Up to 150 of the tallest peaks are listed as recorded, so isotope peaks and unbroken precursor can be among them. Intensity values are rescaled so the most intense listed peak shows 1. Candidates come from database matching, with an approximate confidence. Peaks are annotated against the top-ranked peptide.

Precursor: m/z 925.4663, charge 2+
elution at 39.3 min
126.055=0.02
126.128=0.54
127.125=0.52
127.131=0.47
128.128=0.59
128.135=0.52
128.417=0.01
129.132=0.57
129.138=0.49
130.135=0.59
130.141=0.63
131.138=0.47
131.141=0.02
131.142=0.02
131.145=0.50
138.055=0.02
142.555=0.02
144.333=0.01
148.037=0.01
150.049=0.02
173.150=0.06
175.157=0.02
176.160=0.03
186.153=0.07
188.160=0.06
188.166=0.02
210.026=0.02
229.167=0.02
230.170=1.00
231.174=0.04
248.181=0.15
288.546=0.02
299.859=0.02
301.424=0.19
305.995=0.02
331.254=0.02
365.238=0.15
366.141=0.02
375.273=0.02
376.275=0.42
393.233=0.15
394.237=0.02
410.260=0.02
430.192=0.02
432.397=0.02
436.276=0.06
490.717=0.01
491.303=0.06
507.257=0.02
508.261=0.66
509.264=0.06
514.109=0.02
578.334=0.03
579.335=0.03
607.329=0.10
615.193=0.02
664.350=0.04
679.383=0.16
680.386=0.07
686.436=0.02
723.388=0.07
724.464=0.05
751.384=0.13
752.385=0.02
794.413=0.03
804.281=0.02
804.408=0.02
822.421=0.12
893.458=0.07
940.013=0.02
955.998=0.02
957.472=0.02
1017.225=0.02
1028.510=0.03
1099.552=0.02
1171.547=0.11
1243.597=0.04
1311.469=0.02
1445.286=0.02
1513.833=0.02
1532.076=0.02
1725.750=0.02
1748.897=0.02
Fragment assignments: 376.275: y1 +K(tmt) | 491.303: y2 +D | 578.334: y3 +S | 679.383: y4 +T | 794.413: y5 +D | 957.472: y6 +Y | 1028.510: y7 +A | 1099.552: y8 +A | 1243.597: y10 +GS | 393.233: b1 +(tmt)-Y | 508.261: b2 +D | 607.329: b3 +V | 664.350: b4 +G | 751.384: b5 +S | 822.421: b6 +A | 893.458: b7 +A | 1171.547: b9 +YD | 804.408: b6-H2O | 365.238: a1 | 723.388: a5 | 230.170: tag ion | 126.128: reporter ion | 127.125: reporter ion | 127.131: reporter ion | 128.128: reporter ion | 128.135: reporter ion | 129.132: reporter ion | 129.138: reporter ion | 130.135: reporter ion | 130.141: reporter ion | 131.138: reporter ion | 131.141: reporter ion | 131.142: reporter ion | 131.145: reporter ion | 231.174: tag ion isotope | 394.237: b1 isotope | 509.264: b2 isotope | 579.335: y3 isotope | 680.386: y4 isotope | 752.385: b5 isotope
Peptide: (tmt)-YDVGSAAYDTSDK(tmt) (confidence 99%)
Elemental formula: C75[13C]8H126N16[15N]2O29
Intensity explained: 88%
Cleavages seen: 12 of 12
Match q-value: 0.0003
Protein match: Synaptojanin-2 (Synj2, Q9D2G5)
Organism: Mus musculus
Observed mass: 1848.918 Da

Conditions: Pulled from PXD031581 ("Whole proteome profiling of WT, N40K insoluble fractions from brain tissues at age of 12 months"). Sample: Mus musculus. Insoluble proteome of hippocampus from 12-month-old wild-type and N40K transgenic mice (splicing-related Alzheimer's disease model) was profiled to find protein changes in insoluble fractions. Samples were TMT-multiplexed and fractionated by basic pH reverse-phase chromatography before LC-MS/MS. Recorded for this sample: run type: fraction series; material: hippocampus; time: 12 months of age; extract: RIPA-insoluble fraction (8 M urea, 2% SDS); tmt mix: wild type and N40K transgenic; fraction: 32. Cleavage enzyme: trypsin. Acquired on Q Exactive HF with HCD.